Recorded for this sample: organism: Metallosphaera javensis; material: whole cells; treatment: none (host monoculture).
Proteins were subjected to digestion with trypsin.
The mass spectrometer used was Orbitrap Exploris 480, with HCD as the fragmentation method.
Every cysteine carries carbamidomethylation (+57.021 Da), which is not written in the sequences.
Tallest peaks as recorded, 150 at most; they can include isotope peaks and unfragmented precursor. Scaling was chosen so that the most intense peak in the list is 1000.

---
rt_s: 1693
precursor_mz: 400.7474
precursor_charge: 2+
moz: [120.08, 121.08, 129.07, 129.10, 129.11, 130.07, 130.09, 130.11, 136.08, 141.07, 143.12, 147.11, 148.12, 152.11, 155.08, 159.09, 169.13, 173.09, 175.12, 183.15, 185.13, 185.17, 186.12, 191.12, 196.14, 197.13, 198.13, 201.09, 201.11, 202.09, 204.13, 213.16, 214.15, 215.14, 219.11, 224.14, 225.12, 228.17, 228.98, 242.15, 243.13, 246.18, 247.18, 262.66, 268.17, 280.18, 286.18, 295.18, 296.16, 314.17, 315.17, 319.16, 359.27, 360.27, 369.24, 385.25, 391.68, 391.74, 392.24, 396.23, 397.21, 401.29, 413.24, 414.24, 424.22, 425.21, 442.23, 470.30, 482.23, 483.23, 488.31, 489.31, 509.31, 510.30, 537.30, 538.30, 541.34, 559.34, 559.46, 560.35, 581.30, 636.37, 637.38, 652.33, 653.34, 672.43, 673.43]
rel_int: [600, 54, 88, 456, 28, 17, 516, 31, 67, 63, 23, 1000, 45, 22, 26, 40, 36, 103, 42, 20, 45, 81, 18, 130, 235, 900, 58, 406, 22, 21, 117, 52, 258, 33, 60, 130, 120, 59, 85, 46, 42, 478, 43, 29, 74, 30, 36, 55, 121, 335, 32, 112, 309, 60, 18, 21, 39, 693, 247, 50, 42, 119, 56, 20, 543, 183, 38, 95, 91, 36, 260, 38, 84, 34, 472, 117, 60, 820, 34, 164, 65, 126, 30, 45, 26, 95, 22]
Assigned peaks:
  147.11 y_1
  246.18 y_2
  359.27 y_3
  488.31 y_4
  559.34 y_5
  280.18 y_5^2
  672.43 y_6
  242.15 b_2
  442.23 b_4
  129.10 y_1-H2O
  130.09 y_1-NH3
  228.17 y_2-H2O
  470.30 y_4-H2O
  541.34 y_5-H2O
  224.14 b_2-H2O
  225.12 b_2-NH3
  295.18 b_3-H2O
  296.16 b_3-NH3
  424.22 b_4-H2O
  537.30 b_5-H2O
  636.37 b_6-H2O
  214.15 a_2
  391.74 precursor-H2O^2
  173.09 internal-AE-CO
  185.13 internal-LA
  185.17 internal-IV-CO
  201.09 internal-AE
  213.16 internal-IV
  215.14 internal-EI-CO
  243.13 internal-EI
  314.17 internal-LAE
  413.24 internal-AEIV
  148.12 y_1 13C
  202.09 internal-AE 13C
  247.18 y_2 13C
  315.17 internal-LAE 13C
  360.27 y_3 13C
  392.24 precursor-H2O^2 13C
  414.24 internal-AEIV 13C
  489.31 y_4 13C
  538.30 b_5-H2O 13C
  560.35 y_5 13C
  637.38 b_6-H2O 13C
  673.43 y_6 13C
Sequences that fit: {"QLAEIVK": "99%"}
Mods: none
Molecular formula: C36H65N9O11
Calculated monoisotopic mass: 799.4804 Da
Intensity explained: 69%
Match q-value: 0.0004
Measured neutral mass: 799.480 Da